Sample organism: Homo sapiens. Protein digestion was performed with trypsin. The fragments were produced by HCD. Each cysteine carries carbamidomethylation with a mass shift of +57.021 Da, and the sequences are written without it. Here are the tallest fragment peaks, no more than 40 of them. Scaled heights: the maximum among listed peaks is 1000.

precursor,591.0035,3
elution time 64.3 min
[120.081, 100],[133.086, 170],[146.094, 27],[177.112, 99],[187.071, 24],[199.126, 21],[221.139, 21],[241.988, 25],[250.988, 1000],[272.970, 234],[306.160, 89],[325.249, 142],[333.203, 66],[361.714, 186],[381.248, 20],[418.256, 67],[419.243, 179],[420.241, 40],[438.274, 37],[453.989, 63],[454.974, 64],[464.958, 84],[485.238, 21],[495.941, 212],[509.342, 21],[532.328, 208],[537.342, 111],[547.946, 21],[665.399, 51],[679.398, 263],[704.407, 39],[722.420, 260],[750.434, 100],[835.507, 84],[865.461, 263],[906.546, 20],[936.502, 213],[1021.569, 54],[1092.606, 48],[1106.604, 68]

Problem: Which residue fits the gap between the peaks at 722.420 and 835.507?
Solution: The difference is 113.087, which corresponds to leucine or isoleucine (L/I), residue mass 113.084.

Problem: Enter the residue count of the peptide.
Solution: Number of residues: 17.

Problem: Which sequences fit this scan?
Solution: PIGIGVQGLADAFILMR [confident, 99%]

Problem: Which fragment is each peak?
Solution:
306.160: y2 +MR
419.243: y3 +L
532.328: y4 +I
679.398: y5 +F
750.434: y6 +A
865.461: y7 +D
936.502: y8 +A
1106.604: y10 +GL
381.248: b4
438.274: b5 +G
537.342: b6 +V
665.399: b7 +Q
722.420: b8 +G
835.507: b9 +L
906.546: b10 +A
1021.569: b11 +D
1092.606: b12 +A
704.407: b8-18
509.342: a6
187.071: int(AD)
120.081: imm F

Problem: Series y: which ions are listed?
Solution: y2, y3, y4, y5, y6, y7, y8 and y10.

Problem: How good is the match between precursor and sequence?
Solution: The deviation from the calculated m/z of 591.0027 is +1.4 ppm.

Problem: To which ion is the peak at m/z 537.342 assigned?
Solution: That's b6 at m/z 537.342, in other words the first 6 residues (PIGIGV), charge 1+.